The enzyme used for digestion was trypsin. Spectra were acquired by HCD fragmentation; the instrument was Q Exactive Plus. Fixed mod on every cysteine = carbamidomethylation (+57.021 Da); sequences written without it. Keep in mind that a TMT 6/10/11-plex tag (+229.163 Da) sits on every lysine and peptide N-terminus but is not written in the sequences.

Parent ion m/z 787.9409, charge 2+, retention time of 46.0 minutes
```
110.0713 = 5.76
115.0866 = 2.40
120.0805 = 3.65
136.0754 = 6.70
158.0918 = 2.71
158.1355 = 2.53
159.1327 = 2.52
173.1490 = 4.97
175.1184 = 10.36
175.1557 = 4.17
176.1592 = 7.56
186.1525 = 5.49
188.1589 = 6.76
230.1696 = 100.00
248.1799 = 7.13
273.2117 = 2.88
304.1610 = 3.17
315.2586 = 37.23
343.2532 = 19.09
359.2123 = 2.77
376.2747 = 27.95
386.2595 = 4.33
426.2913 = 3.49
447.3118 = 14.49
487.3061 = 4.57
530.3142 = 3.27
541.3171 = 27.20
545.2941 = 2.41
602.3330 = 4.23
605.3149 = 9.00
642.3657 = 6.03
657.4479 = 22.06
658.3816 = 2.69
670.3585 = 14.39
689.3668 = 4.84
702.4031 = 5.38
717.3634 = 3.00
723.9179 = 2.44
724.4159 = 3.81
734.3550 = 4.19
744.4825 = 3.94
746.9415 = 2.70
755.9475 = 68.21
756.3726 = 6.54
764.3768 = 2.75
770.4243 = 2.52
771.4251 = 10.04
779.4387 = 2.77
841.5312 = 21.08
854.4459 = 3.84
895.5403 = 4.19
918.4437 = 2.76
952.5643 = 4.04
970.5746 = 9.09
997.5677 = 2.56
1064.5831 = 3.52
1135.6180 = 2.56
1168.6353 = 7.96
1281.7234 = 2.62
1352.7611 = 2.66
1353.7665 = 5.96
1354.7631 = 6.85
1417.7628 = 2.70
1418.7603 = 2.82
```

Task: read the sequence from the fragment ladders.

Precursor m/z 787.9409 at 2+ works out to 1573.867 Da neutral mass.

y series (read from the C-terminus; start 19.018, water plus a proton):
y1 376.2747: +357.2569 = K(+229.16)
y2 447.3118: +71.0371 = A
y4 657.4479: +210.1361 = maybe L/I + P; order not shown
y5 744.4825: +87.0346 = S
y6 841.5312: +97.0487 = P
y7 970.5746: +129.0434 = E
Delta mass, final y ion to intact peptide (MH+): 604.30 = a gap, left open

b series, N-terminal residue first, counted from a proton (1.007):
b1 343.2532: +342.2459 = L/I with the terminal +229.16
b3 605.3149: +262.0617 = maybe D + M(+15.99), or M + M; order not shown
b4 734.3550: +129.0401 = E
b6 918.4437: +184.0887 = maybe P + S; order not shown

Combined: L<262.0617>EPS<210.1361>AK. These steps give only the mass of each gap. Any L could be I.

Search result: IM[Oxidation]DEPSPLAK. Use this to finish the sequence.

M[Oxidation]D accounts for the 262.0617 gap (calc. 262.062).
PL accounts for the 210.1361 gap (calc. 210.137).
Peptide mass: 1573.879 Da (calculated).

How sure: 99%
Ions assigned: 230.1696 = whole tag | 315.2586 = a1 | 343.2532 = b1 | 376.2747 = y1 | 426.2913 = b2-CH4SO | 447.3118 = y2 | 541.3171 = b3-CH4SO | 605.3149 = b3 | 657.4479 = y4 | 670.3585 = b4-CH4SO | 734.3550 = b4 | 744.4825 = y5 | 755.9475 = prec-CH4SO(2+) | 779.4387 = prec-NH3(2+) | 841.5312 = y6 | 854.4459 = b6-CH4SO | 918.4437 = b6 | 952.5643 = y7-H2O | 970.5746 = y7 | 1064.5831 = b8-CH4SO | 1135.6180 = b9-CH4SO | 1168.6353 = y9-CH4SO